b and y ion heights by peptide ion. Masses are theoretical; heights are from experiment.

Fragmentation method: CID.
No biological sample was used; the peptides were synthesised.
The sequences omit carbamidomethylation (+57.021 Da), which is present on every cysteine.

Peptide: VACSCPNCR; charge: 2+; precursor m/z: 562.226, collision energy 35
171.113 (19) b2
175.119 (11) y1
273.626 (2) y4(2+)
331.143 (186) b3
335.150 (44) y2
353.642 (14) y5(2+)
397.158 (7) y6(2+)
418.175 (61) b4
449.193 (25) y3
477.173 (999) y7(2+)
512.692 (168) y8(2+)
546.245 (858) y4
578.206 (160) b5
675.259 (7) b6
706.276 (251) y5
789.302 (22) b7
793.308 (392) y6
949.332 (16) b8
953.339 (131) y7
1024.376 (15) y8

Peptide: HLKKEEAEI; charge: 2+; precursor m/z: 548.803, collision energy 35
251.150 (312) b2
261.145 (4) y2
318.695 (13) b5(2+)
332.182 (6) y3
379.245 (22) b3
383.216 (40) b6(2+)
418.735 (108) b7(2+)
461.224 (10) y4
480.274 (23) y8(2+)
483.256 (999) b8(2+)
507.340 (28) b4
590.267 (15) y5
636.383 (22) b5
718.362 (93) y6
765.425 (83) b6
836.462 (81) b7
846.457 (265) y7
959.541 (75) y8
965.505 (2) b8

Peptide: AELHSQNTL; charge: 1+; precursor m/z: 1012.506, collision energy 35
314.171 (6) b3
347.193 (10) y3
451.230 (287) b4
475.251 (28) y4
538.262 (273) b5
562.283 (97) y5
666.321 (378) b6
699.342 (500) y6
780.363 (629) b7
812.426 (999) y7
881.411 (738) b8
941.469 (50) y8

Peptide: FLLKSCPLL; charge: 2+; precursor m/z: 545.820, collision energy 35
245.186 (50) y2
261.160 (438) b2
295.189 (1) b5(2+)
342.239 (205) y3
359.202 (4) y6(2+)
374.244 (113) b3
375.204 (43) b6(2+)
423.731 (418) b7(2+)
472.286 (84) y8(2+)
480.273 (999) b8(2+)
502.269 (126) y4
502.339 (126) b4
589.301 (86) y5
589.371 (86) b5
717.396 (228) y6
749.401 (327) b6
830.480 (921) y7
846.454 (65) b7
943.565 (17) y8
959.538 (174) b8

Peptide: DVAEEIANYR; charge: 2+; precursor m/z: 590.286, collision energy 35
175.119 (25) y1
215.103 (233) b2
286.140 (167) b3
338.182 (398) y2
383.198 (8) y6(2+)
415.182 (195) b4
447.719 (21) y7(2+)
452.225 (792) y3
483.238 (524) y8(2+)
523.262 (999) y4
532.772 (19) y9(2+)
544.225 (388) b5
636.346 (511) y5
657.309 (618) b6
728.346 (519) b7
765.389 (571) y6
842.389 (219) b8
894.432 (353) y7
965.469 (549) y8
1005.452 (101) b9
1064.537 (1) y9

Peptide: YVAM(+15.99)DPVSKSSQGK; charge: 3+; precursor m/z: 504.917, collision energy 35
147.113 (3) y1
204.134 (1) y2
210.116 (1) y4(2+)
263.139 (93) b2
317.680 (3) y6(2+)
332.193 (2) y3
334.176 (19) b3
361.196 (7) y7(2+)
419.225 (3) y4
459.256 (115) y9(2+)
481.212 (7) b4
516.770 (21) y10(2+)
547.763 (1) b10(2+)
590.287 (38) y11(2+)
591.279 (8) b11(2+)
596.238 (44) b5
625.806 (999) y12(2+)
634.352 (6) y6
655.308 (4) b12(2+)
675.340 (61) y13(2+)
683.819 (49) b13(2+)
693.291 (3) b6
721.384 (6) y7
792.360 (4) b7
820.452 (1) y8
879.392 (2) b8
917.505 (8) y9
1007.487 (1) b9
1032.532 (2) y10

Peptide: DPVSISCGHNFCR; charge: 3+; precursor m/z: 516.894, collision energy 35
175.119 (6) y1
213.087 (56) b2
298.634 (4) y4(2+)
312.155 (139) b3
335.150 (14) y2
367.164 (8) y5(2+)
395.674 (31) y6(2+)
399.187 (61) b4
475.690 (590) y7(2+)
477.211 (12) b9(2+)
482.218 (28) y3
512.271 (7) b5
534.232 (9) b10(2+)
575.748 (347) y9(2+)
596.261 (25) y4
599.304 (17) b6
619.264 (999) y10(2+)
668.798 (308) y11(2+)
687.782 (38) b12(2+)
717.324 (13) y12(2+)
733.320 (19) y5
759.334 (4) b7
790.341 (25) y6
816.356 (1) b8
950.372 (4) y7